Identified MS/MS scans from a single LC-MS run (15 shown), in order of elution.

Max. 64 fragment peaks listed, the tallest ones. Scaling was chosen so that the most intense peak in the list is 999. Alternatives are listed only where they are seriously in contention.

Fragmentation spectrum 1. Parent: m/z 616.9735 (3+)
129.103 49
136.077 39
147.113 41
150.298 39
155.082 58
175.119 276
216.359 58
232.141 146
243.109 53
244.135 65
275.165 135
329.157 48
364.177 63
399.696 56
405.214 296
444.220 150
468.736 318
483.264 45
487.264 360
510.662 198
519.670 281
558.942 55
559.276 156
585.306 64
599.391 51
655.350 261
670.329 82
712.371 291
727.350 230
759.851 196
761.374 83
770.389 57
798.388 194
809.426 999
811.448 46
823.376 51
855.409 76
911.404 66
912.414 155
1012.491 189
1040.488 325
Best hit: RAAAGGADGAGGQPGPAPGGTR (confidence 0.90)
Backbone bonds with an ion: 9 of 21
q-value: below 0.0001
Source protein: Cytochrome C biogenesis membrane protein (FRAAL1003, Q0RRZ7)
Organism: Frankia alni
Precursor neutral mass: 1847.899 Da
Labelled peaks: y1+ (175.12), y5+ (487.26), y5++ (244.14), y7+ (655.35), y8+ (712.37), y9+ (809.43), y9++ (405.21), b8+ (670.33), b9+ (727.35), b9++ (364.18), b10+ (798.39), b10++ (399.70), b11+ (855.41), b13+ (1040.49), a10+ (770.39), a13+ (1012.49), int(PG) (155.08), int(GGQ) (243.11)

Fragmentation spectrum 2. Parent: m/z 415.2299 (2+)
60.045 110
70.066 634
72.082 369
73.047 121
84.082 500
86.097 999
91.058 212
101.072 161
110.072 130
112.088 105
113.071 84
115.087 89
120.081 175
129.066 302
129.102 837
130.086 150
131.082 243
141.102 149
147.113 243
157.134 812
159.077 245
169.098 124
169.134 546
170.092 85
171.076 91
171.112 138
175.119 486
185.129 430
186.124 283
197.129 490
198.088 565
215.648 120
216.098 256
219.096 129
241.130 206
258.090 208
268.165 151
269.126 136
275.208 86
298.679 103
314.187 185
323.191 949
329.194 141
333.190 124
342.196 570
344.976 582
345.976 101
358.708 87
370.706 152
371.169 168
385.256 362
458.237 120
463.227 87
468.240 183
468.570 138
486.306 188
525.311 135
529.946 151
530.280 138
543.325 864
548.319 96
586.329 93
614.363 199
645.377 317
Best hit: AGSAGTPLR (confidence 0.99)
Backbone bonds with an ion: 6 of 8
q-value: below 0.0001
Source protein: Adenosine deaminase (add, Q0RRG2)
Organism: Frankia alni
Precursor neutral mass: 828.445 Da
Labelled peaks: y1+ (175.12), y3+ (385.26), y4+ (486.31), y5+ (543.33), y6+ (614.36), b2+ (129.07), b3+ (216.10), y5-H2O+ (525.31), y6-H2O++ (298.68), y7-H2O++ (342.20), y8-H2O++ (370.71), b3-H2O+ (198.09), b4-H2O+ (269.13), a2+ (101.07), S immonium (60.05), P immonium (70.07), L/I immonium (86.10), R-NH3 immonium (112.09)

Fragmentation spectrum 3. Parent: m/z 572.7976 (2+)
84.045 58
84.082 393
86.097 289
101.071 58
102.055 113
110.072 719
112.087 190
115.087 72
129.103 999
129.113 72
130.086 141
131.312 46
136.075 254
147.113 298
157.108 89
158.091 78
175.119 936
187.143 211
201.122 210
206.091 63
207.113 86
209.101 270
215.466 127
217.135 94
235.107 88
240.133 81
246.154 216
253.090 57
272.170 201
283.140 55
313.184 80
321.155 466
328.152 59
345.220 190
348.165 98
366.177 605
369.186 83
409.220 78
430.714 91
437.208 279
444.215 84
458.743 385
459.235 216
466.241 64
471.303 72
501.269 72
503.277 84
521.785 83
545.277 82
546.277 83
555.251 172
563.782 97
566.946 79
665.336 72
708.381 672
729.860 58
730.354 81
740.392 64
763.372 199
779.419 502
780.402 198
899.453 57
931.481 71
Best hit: DLHAHPELGR (confidence 0.95)
Backbone bonds with an ion: 5 of 9
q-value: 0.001
Source protein: Peptidase (FRAAL1204, Q0RRF3)
Organism: Frankia alni
Precursor neutral mass: 1143.581 Da
Labelled peaks: y1+ (175.12), y3+ (345.22), y6+ (708.38), y7+ (779.42), y8++ (458.74), b3+ (366.18), b4+ (437.21), y1-H2O+ (157.11), y1-NH3+ (158.09), y8-NH3+ (899.45), b3-H2O+ (348.17), a2+ (201.12), a4+ (409.22), int(HA) (209.10), E-H2O immonium (84.05), L/I immonium (86.10), E immonium (102.06), H immonium (110.07), R-NH3 immonium (112.09), R immonium (129.11)

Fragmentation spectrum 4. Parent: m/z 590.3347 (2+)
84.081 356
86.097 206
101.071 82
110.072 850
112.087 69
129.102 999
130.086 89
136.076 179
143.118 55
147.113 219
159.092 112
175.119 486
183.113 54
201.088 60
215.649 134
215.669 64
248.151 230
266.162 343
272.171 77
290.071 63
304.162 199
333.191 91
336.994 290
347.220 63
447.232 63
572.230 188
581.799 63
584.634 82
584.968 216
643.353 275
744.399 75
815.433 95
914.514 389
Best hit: HKVATPVNWK (confidence 0.99)
Backbone bonds with an ion: 7 of 9
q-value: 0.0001
Source protein: Anti-oxydant protein, AhpC/TSA family (FRAAL0302, Q0RTW8)
Organism: Frankia alni
Precursor neutral mass: 1178.655 Da
Labelled peaks: y1+ (147.11), y2+ (333.19), y3+ (447.23), y5+ (643.35), y6+ (744.40), y7+ (815.43), y8+ (914.51), b2+ (266.16), y1-H2O+ (129.10), y1-NH3+ (130.09), b2-H2O+ (248.15), b3-H2O+ (347.22), K-NH3 immonium (84.08), H immonium (110.07), W immonium (159.09)

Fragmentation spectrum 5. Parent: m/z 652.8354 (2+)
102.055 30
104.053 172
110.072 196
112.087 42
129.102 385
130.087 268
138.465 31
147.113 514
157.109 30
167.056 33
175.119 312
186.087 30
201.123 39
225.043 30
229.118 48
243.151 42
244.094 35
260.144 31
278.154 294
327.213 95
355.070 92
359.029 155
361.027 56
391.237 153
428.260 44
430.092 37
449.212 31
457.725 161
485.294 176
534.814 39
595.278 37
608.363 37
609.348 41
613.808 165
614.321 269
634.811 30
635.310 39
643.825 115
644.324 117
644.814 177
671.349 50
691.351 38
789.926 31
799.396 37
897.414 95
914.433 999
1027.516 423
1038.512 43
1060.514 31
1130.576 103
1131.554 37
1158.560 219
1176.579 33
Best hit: RAVTGEGQDLMK (confidence 0.99)
Backbone bonds with an ion: 8 of 11
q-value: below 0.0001
Source protein: AIM24 family protein (FRAAL4342, Q0RHP1)
Organism: Frankia alni
Precursor neutral mass: 1303.656 Da
Labelled peaks: y1+ (147.11), y2+ (278.15), y3+ (391.24), y6+ (691.35), b3+ (327.21), b4+ (428.26), b6+ (614.32), b7+ (671.35), b8+ (799.40), b9+ (914.43), b9++ (457.73), b10+ (1027.52), b11+ (1158.56), y1-H2O+ (129.10), y1-NH3+ (130.09), y2-H2O+ (260.14), y10-NH3+ (1060.51), b9-NH3+ (897.41), b9-NH3++ (449.21), parent-H2O++ (643.83), parent-NH3++ (644.32), int(GQ) (186.09), int(VT) (201.12), int(DL) (229.12), int(QD) (244.09), E immonium (102.06), M immonium (104.05), R-NH3 immonium (112.09)

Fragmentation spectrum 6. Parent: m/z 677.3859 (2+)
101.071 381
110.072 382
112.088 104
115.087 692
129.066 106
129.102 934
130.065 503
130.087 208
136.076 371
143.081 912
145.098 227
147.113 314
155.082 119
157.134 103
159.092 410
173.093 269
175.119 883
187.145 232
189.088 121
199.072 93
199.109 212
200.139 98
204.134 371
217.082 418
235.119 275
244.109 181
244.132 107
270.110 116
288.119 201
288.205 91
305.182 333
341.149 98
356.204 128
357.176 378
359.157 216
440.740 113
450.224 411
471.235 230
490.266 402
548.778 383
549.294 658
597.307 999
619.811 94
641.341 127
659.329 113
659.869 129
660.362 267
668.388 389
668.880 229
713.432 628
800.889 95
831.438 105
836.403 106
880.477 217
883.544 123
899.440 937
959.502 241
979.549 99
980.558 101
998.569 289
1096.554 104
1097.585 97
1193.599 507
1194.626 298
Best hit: AAGRDAVPAAVLSR (confidence 0.99)
Backbone bonds with an ion: 7 of 13
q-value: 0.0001
Source protein: Molybdenum cofactor biosynthesis protein (moaB, Q0RC13)
Organism: Frankia alni
Precursor neutral mass: 1352.757 Da
Labelled peaks: y1+ (175.12), y7+ (713.43), y9+ (883.54), y10+ (998.57), b2+ (143.08), b4+ (356.20), b5+ (471.24), b7+ (641.34), b10+ (880.48), b10++ (440.74), b11+ (979.55), b11++ (490.27), y10-H2O+ (980.56), a2+ (115.09), parent-H2O++ (668.39), parent-NH3++ (668.88), R-NH3 immonium (112.09)
Probable second peptide in the scan: AATDAGWYPHQNQVGQTGK [z=3] - y1+ (147.11), y2+ (204.13), b3+ (244.13), y3+ (305.18), b4+ (359.16), y8+ (831.44), y9+ (959.50), y10+ (1096.55)

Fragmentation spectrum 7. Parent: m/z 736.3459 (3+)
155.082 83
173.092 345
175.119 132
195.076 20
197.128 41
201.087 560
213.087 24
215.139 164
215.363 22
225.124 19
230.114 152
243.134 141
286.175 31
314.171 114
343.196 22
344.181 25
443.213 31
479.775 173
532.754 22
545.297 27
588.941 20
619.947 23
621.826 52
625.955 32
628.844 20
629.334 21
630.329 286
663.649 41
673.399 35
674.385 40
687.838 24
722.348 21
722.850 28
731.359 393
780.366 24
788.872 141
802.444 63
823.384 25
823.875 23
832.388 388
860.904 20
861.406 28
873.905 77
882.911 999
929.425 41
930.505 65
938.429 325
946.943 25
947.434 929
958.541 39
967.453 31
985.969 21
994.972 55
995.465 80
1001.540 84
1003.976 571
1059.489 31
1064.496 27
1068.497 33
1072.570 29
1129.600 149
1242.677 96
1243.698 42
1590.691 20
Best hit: AEIETSDSDWDREKLQER (confidence 0.99)
Backbone bonds with an ion: 13 of 17
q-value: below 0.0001
Source protein: Chaperonin GroEL 1 (groEL1, Q0RRL9)
Organism: Frankia alni
Precursor neutral mass: 2206.016 Da
Labelled peaks: y1+ (175.12), y5+ (673.40), y6+ (802.44), y7+ (958.54), y7++ (479.78), y9++ (630.33), y10++ (687.84), y11++ (731.36), y12++ (788.87), y13++ (832.39), y14++ (882.91), y15++ (947.43), y16++ (1003.98), y17++ (1068.50), b2+ (201.09), b3+ (314.17), b4+ (443.21), y11-H2O++ (722.35), y11-NH3++ (722.85), y12-NH3++ (780.37), y13-H2O++ (823.38), y13-NH3++ (823.88), y14-H2O++ (873.91), y15-H2O++ (938.43), y16-H2O++ (994.97), y16-NH3++ (995.47), y17-H2O++ (1059.49), a2+ (173.09), a3+ (286.18), int(EI-CO) (215.14), int(EI-H2O) (225.12), int(EI) (243.13), int(IET) (344.18)

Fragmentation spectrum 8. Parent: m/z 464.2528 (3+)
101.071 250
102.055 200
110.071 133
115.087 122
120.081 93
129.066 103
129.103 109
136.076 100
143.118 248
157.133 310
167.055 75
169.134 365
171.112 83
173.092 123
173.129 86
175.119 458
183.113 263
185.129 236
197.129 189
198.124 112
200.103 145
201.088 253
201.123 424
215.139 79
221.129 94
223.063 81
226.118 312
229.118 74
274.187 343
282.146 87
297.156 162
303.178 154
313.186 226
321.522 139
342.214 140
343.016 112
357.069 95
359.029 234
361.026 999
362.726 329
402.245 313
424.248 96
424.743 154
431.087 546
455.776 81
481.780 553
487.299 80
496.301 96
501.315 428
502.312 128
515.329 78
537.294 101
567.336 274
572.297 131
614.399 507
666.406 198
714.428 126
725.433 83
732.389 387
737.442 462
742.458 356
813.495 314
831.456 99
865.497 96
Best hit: EVAEPQAVAHLAR (confidence 0.99)
Backbone bonds with an ion: 8 of 12
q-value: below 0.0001
Source protein: GntR-family transcriptional regulator (FRAAL3462, Q0RK53)
Organism: Frankia alni
Precursor neutral mass: 1389.737 Da
Labelled peaks: y1+ (175.12), y4+ (496.30), y5+ (567.34), y6+ (666.41), y7+ (737.44), y8+ (865.50), y9++ (481.78), b2+ (229.12), y3-NH3+ (342.21), y8-NH3++ (424.74), y10-H2O++ (537.29), b3-H2O+ (282.15), a1+ (102.06), a2+ (201.12), int(PQA) (297.16), Q immonium (101.07), H immonium (110.07)

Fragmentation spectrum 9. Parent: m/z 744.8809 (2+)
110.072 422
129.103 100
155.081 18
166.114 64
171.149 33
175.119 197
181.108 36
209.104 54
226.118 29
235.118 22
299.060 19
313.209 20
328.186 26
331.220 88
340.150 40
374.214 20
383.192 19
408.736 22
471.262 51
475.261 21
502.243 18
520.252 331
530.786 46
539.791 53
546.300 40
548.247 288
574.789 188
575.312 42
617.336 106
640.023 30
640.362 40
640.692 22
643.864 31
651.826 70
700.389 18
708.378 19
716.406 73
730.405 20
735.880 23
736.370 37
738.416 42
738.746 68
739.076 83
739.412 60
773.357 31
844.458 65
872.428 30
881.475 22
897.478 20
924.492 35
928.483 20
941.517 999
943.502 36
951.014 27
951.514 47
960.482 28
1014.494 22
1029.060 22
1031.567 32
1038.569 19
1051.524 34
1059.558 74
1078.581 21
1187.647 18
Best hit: (pyro)-QLDAHPQVAATAQR (confidence 0.99)
Backbone bonds with an ion: 10 of 13
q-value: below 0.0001
Source protein: DUF3618 domain-containing protein (FRAAL0499, Q0RTC7)
Organism: Frankia alni
Precursor neutral mass: 1487.747 Da
Labelled peaks: y1+ (175.12), y3+ (374.21), y4+ (475.26), y5+ (546.30), y6+ (617.34), y7+ (716.41), y8+ (844.46), y9+ (941.52), y9++ (471.26), y10+ (1078.58), y10++ (539.79), y11++ (575.31), b3+ (340.15), b5+ (548.25), b7+ (773.36), b8+ (872.43), b10+ (1014.49), y9-NH3+ (924.49), y10-H2O++ (530.79), a5+ (520.25), parent-H2O++ (735.88), parent-NH3++ (736.37), int(AH-CO) (181.11), int(AH) (209.10), int(PQ) (226.12), int(HP) (235.12), H immonium (110.07)

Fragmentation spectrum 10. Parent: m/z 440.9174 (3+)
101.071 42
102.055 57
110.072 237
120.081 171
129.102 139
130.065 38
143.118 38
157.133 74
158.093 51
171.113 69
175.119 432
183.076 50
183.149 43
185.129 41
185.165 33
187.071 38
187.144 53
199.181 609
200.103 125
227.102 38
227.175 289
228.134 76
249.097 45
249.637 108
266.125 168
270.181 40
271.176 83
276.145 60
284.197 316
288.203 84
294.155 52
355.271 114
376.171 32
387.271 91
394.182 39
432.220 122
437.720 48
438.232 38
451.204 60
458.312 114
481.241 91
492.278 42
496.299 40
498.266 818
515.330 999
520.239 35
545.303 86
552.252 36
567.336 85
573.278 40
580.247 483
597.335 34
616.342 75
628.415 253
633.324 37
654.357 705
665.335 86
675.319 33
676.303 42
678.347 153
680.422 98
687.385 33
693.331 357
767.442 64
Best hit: HQQGEIIGAVLR (confidence 0.99)
Backbone bonds with an ion: 10 of 11
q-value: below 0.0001
Source protein: Uncharacterized protein (FRAAL2859, Q0RLV1)
Organism: Frankia alni
Precursor neutral mass: 1319.730 Da
Labelled peaks: y1+ (175.12), y2+ (288.20), y3+ (387.27), y4+ (458.31), y5+ (515.33), y6+ (628.42), b2+ (266.13), b3+ (394.18), b4+ (451.20), b5+ (580.25), b6+ (693.33), b8++ (432.22), y1-NH3+ (158.09), y2-NH3+ (271.18), b2-NH3+ (249.10), b3-H2O+ (376.17), b6-H2O+ (675.32), b6-NH3+ (676.30), a5+ (552.25), a6+ (665.34), int(IG-CO) (143.12), int(IG) (171.11), int(GE) (187.07), int(GAV) (228.13), Q immonium (101.07), E immonium (102.06), H immonium (110.07)
Probable second peptide in the scan: LLGVPPER [z=2] - b2+ (227.18), b3+ (284.20), y4+ (498.27), y5+ (597.34), y6+ (654.36), y7+ (767.44)

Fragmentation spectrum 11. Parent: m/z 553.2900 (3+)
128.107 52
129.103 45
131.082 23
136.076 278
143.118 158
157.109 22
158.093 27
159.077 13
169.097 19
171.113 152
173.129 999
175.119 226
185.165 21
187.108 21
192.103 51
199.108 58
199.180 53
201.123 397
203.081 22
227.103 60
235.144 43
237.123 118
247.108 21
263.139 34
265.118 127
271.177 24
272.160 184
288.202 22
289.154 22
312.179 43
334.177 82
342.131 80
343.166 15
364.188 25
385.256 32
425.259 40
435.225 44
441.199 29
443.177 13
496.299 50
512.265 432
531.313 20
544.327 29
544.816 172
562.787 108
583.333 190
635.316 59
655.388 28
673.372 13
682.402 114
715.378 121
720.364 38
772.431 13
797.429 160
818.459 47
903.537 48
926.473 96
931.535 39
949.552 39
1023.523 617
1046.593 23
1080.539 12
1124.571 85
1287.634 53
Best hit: TVAVYTPEDVSALHR (confidence 0.99)
Backbone bonds with an ion: 13 of 14
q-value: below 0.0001
Source protein: Pyruvate carboxylase (FRAAL0680, Q0RSV0)
Organism: Frankia alni
Precursor neutral mass: 1656.848 Da
Labelled peaks: y1+ (175.12), y2+ (312.18), y3+ (425.26), y4+ (496.30), y5+ (583.33), y6+ (682.40), y7+ (797.43), y8+ (926.47), y9+ (1023.52), y9++ (512.27), y10+ (1124.57), y10++ (562.79), y11+ (1287.63), b2+ (201.12), b3+ (272.16), y1-H2O+ (157.11), y1-NH3+ (158.09), y11-H2O++ (635.32), y13-H2O++ (720.36), a2+ (173.13), int(SA-CO) (131.08), int(VA-CO) (143.12), int(SA) (159.08), int(VS-H2O) (169.10), int(VA) (171.11), int(VS) (187.11), int(TP) (199.11), int(PE) (227.10), int(VY-CO) (235.14), int(YT-CO) (237.12), int(YT-H2O) (247.11), int(VY) (263.14), int(YT) (265.12), int(AVY) (334.18), int(PED) (342.13), int(VYT) (364.19), int(AVYT) (435.23), int(PEDV) (441.20), int(TPED) (443.18), Y immonium (136.08)

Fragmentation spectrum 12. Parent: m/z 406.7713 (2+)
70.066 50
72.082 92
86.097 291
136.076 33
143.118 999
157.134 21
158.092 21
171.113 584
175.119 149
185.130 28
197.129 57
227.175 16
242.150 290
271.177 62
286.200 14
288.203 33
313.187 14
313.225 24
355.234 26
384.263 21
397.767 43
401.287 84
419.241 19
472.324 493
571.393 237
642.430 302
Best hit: GLAVAILR (confidence 0.99)
Backbone bonds with an ion: 6 of 7
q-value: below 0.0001
Source protein: Flavin-dependent thymidylate synthase (thyX, Q0RDU1)
Organism: Frankia alni
Precursor neutral mass: 811.528 Da
Labelled peaks: y1+ (175.12), y2+ (288.20), y3+ (401.29), y4+ (472.32), y5+ (571.39), y5++ (286.20), y6+ (642.43), b2+ (171.11), b3+ (242.15), y1-NH3+ (158.09), y2-NH3+ (271.18), y3-NH3+ (384.26), a2+ (143.12), parent-H2O++ (397.77), int(LA-CO) (157.13), int(LA) (185.13), int(IL) (227.18), int(LAVA) (355.23), V immonium (72.08), L/I immonium (86.10)

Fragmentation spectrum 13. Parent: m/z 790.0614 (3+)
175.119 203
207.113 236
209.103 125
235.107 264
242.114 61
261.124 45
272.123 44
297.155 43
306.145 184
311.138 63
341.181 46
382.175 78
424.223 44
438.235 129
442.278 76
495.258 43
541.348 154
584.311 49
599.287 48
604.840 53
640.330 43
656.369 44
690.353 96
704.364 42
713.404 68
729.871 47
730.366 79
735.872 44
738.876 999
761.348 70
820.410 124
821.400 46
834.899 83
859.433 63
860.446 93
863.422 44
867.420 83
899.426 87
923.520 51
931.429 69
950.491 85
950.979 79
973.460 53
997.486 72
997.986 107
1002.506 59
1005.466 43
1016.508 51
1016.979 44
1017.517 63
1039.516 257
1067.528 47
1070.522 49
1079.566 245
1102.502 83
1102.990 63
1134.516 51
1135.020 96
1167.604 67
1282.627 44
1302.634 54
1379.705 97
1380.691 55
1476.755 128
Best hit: AYAYFLYPPDKPLTETAHDR (confidence 0.99)
Backbone bonds with an ion: 11 of 19
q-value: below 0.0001
Source protein: Transcription-repair-coupling factor (mfd, Q0RCG4)
Organism: Frankia alni
Precursor neutral mass: 2367.162 Da
Labelled peaks: y1+ (175.12), y5+ (599.29), y9+ (1039.52), y10+ (1167.60), y10++ (584.31), y11+ (1282.63), y12+ (1379.71), y12++ (690.35), y13+ (1476.76), y13++ (738.88), y14++ (820.41), y16++ (950.49), y18++ (1067.53), b2+ (235.11), b3+ (306.15), y13-H2O++ (729.87), y13-NH3++ (730.37), a2+ (207.11), int(AH) (209.10), int(YP) (261.12), int(YF) (311.14), int(PDK) (341.18), int(AYF) (382.18), int(YFL) (424.22), int(PPDK) (438.24), int(AYFL) (495.26)

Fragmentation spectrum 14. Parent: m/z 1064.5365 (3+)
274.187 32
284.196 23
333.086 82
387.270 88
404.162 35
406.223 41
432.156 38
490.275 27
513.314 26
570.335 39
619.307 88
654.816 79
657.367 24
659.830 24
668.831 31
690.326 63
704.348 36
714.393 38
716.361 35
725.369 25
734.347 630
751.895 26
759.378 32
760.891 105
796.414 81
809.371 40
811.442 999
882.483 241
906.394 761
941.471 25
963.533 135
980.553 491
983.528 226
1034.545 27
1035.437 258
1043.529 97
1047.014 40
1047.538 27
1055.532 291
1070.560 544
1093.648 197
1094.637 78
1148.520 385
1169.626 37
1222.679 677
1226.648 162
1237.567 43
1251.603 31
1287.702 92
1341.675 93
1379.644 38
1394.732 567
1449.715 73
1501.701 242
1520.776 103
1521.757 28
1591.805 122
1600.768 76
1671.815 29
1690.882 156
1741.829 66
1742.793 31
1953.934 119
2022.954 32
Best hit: VLAGPGDDDRPAATLAAVC(cam)DGVSTAPGSGPAAVR (confidence 0.90)
Backbone bonds with an ion: 18 of 33
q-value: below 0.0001
Source protein: PPM-type phosphatase domain-containing protein (FRAAL3896, Q0RIX6)
Organism: Frankia alni
Precursor neutral mass: 3190.588 Da
Labelled peaks: y2+ (274.19), y5+ (513.31), y6+ (570.34), y7+ (657.37), y8+ (714.39), y9+ (811.44), y9++ (406.22), y10+ (882.48), y11+ (983.53), y12+ (1070.56), y13+ (1169.63), y14+ (1226.65), y15+ (1341.68), y16+ (1501.70), y17+ (1600.77), y18+ (1671.82), b3+ (284.20), b14++ (668.83), b15++ (725.37), b16+ (1520.78), b16++ (760.89), b17+ (1591.81), b17++ (796.41), b18+ (1690.88), b21+ (2022.95), b14-H2O++ (659.83), b15-H2O++ (716.36), b30-H2O++ (1379.64), int(C(cam)DG) (333.09), int(VC(cam)DG) (432.16)
Probable second peptide in the scan: VFSREDGDELPPGVNELVR [z=2] - y3+ (387.27), b4+ (490.28), b6+ (734.35), b8+ (906.39), y9+ (980.55), b9+ (1035.44), b10+ (1148.52), y11+ (1222.68), y13+ (1394.73)

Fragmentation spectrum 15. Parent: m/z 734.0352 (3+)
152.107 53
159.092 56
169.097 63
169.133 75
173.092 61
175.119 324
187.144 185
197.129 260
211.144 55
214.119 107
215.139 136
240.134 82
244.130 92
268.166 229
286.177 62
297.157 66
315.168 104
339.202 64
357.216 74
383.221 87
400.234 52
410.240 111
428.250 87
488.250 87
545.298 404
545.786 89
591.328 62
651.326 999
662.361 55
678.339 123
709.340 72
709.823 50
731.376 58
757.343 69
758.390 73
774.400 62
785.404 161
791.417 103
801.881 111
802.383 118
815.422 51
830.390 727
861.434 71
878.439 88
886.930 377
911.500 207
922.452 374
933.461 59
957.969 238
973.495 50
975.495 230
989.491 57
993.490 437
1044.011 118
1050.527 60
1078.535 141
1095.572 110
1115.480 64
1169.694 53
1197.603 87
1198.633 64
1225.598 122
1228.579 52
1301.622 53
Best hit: LTAAALGWDPDRTTADLAADR (confidence 0.99)
Backbone bonds with an ion: 12 of 20
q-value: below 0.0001
Source protein: Bifunctional NAD(P)H-hydrate repair enzyme (nnrD, Q0RRN2)
Organism: Frankia alni
Precursor neutral mass: 2199.084 Da
Labelled peaks: y1+ (175.12), y5+ (545.30), y7+ (731.38), y9+ (933.46), y12++ (651.33), y14++ (801.88), y15++ (830.39), y16++ (886.93), y17++ (922.45), y18++ (957.97), y19++ (993.49), y20++ (1044.01), b2+ (215.14), b3+ (286.18), b4+ (357.22), b5+ (428.25), b2-H2O+ (197.13), b3-H2O+ (268.17), b4-H2O+ (339.20), b5-H2O+ (410.24), a2+ (187.14), int(TA) (173.09), int(AAA) (214.12), int(TAA) (244.13), int(TAAA) (315.17), W immonium (159.09), y14++ 13C (802.38)

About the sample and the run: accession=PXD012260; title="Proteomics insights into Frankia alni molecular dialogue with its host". Material from Frankia alni ACN14a was analysed. Proteins were digested with trypsin. Instrument used: Q Exactive.